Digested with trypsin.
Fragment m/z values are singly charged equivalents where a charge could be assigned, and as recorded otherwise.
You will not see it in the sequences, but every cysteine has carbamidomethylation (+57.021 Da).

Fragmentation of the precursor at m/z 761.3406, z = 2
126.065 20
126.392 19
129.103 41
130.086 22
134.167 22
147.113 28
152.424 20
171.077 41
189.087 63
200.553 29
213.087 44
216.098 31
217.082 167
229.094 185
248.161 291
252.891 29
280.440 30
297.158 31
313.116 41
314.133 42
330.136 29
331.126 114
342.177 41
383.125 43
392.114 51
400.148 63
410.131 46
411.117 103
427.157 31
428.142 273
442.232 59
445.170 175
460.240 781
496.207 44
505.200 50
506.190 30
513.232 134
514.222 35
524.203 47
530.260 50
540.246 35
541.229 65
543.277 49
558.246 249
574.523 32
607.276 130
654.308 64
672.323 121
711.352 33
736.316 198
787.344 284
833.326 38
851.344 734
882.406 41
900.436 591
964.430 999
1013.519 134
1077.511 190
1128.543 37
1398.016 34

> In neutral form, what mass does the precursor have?
Subtract 1.00728 from the m/z and multiply the result by 2: 1520.667 Da.

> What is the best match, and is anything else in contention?
TDNNLLDEM(ox)PDTK, probability 0.99

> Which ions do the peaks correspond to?
mz,ion
147.113,y1
248.161,y2
460.240,y4
607.276,y5
736.316,y6
851.344,y7
964.430,y8
1077.511,y9
217.082,b2
331.126,b3
445.170,b4
558.246,b5
129.103,y1-H2O
130.086,y1-NH3
442.232,y4-H2O
543.277,y5-CH4SO
672.323,y6-CH4SO
787.344,y7-CH4SO
833.326,y7-H2O
900.436,y8-CH4SO
1013.519,y9-CH4SO
530.260,y9-H2O++
313.116,b3-H2O
427.157,b4-H2O
428.142,b4-NH3
540.246,b5-H2O
541.229,b5-NH3
654.308,b6-NH3
189.087,a2
213.087,PD internal
229.094,NN internal
314.133,PDT internal
342.177,NNL internal
392.114,DEM(ox) internal
505.200,LDEM(ox) internal

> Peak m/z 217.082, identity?
The peak at m/z 217.082 belongs to b2, i.e. the first 2 residues (TD), charge 1+.

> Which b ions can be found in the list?
b2, b3, b4 and b5.

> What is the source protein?
Ubiquitin conjugation factor E4 B (LOC118272028, A0A9R0DM84, Spodoptera frugiperda), residues 104 to 116; the same sequence is also encoded elsewhere (other genes: 2).

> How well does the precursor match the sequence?
Theoretical m/z 761.3405; mass error +0.1 ppm.